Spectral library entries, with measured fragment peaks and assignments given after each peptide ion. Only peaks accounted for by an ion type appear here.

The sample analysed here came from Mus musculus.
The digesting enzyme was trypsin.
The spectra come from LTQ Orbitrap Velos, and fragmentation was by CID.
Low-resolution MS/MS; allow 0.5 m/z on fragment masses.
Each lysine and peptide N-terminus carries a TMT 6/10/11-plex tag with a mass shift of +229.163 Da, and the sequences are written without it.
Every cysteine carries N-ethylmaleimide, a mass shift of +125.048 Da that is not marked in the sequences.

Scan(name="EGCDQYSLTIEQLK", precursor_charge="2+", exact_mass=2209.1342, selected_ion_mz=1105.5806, peak_list=[(376.30, 22, "y(1)"), (617.44, 22, "y(3)"), (746.46, 30, "y(4)"), (747.47, 14, "y(4) iso1"), (759.28, 100, "b(4)"), (760.34, 51, "b(4) iso1"), (859.46, 22, "y(5)"), (887.33, 20, "b(5)"), (960.58, 33, "y(6)"), (1050.39, 17, "b(6)"), (1073.83, 25, "y(7)"), (1074.71, 19, "y(7) iso1"), (1160.60, 25, "y(8)"), (1250.44, 20, "b(8)"), (1323.76, 19, "y(9)"), (1324.69, 16, "y(9) iso1"), (1334.61, 16, "b(9)-NH3"), (1351.55, 14, "b(9)"), (1352.47, 13, "b(9) iso1"), (1434.86, 18, "y(10)-NH3"), (1447.60, 18, "b(10)-NH3"), (1451.78, 34, "y(10)")])
P(correct): 99%

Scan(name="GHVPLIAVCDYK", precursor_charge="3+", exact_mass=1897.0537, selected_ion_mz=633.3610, peak_list=[(367.25, 21, "b(5)++"), (376.29, 27, "y(1)"), (423.89, 41, "b(6)++"), (459.30, 100, "b(7)++"), (508.96, 54, "b(8)++"), (523.36, 17, "b(3)"), (539.41, 27, "y(2)"), (622.92, 27, "b(9)++"), (654.37, 31, "y(3)"), (680.52, 44, "b(10)++"), (762.39, 11, "b(11)++"), (882.38, 66, "y(4)"), (883.42, 31, "y(4) iso1"), (981.49, 16, "y(5)"), (1052.50, 13, "y(6)")])
P(correct): 99%

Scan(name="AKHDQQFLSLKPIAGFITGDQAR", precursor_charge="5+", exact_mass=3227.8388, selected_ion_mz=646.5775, peak_list=[(324.30, 6, "y(6)++"), (374.21, 9, "y(3)"), (489.28, 5, "y(4)"), (546.25, 27, "y(5)"), (547.20, 7, "y(5) iso1"), (583.84, 4, "b(6)++"), (662.31, 86, "b(11)+++"), (713.98, 4, "b(8)++"), (756.00, 16, "b(14)+++"), (760.42, 7, "y(7)"), (775.05, 43, "b(15)+++"), (802.19, 5, "y(13)++"), (824.10, 100, "b(16)+++"), (861.77, 46, "b(17)+++"), (902.15, 14, "y(15)++"), (958.75, 6, "y(16)++")])
P(correct): 99%

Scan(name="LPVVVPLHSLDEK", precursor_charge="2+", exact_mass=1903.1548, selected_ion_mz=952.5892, peak_list=[(315.24, 14, "a(1)"), (343.24, 47, "b(1)"), (376.31, 9, "y(1)"), (505.29, 33, "y(2)"), (506.35, 13, "y(2) iso1"), (539.36, 18, "b(3)"), (638.45, 39, "b(4)"), (737.48, 77, "b(5)"), (781.90, 99, "y(12)++"), (820.52, 18, "y(5)"), (821.44, 11, "y(5) iso1"), (1167.58, 100, "y(8)"), (1266.67, 28, "y(9)"), (1365.78, 8, "y(10)"), (1399.78, 16, "b(11)"), (1561.80, 36, "y(12)")])
P(correct): 99%